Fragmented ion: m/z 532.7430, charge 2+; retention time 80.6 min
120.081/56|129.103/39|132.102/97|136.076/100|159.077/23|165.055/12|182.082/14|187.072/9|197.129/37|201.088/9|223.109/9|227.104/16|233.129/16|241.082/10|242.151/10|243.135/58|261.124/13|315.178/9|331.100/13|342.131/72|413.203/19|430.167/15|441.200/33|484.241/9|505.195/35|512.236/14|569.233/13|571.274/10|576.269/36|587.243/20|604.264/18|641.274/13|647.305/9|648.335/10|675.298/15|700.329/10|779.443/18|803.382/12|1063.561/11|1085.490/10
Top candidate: YPEDVAEEL 99%
Mods: none
Calculated mass: 1063.4710 Da
Mass error: +0.4 ppm
Intensity explained: 54%
Bonds covered: 5 of 8
Protein: Ezrin (EZR, P15311)
Protein positions: 85-93
Order not fixed by the main ion series: Y1-P2, E3-D4
Ions assigned:
y1: 132.102
imm(Y): 136.076
a2: 233.129
y2-H2O: 243.135
b2: 261.124
PED internal: 342.131
PEDV internal: 441.200
b4: 505.195
PEDVA internal: 512.236
a5: 576.269
b5: 604.264
a6: 647.305
b6: 675.298

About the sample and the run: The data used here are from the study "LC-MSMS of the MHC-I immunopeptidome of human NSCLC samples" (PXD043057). The analysed material came from Homo sapiens. Sample details: material: lung tumor tissue; clinical group: non-small cell lung carcinoma; extract: MHC class I immunoprecipitation (W6/32), eluted peptides. The samples were not digested with a protease. Acquisition was done on orbitrap.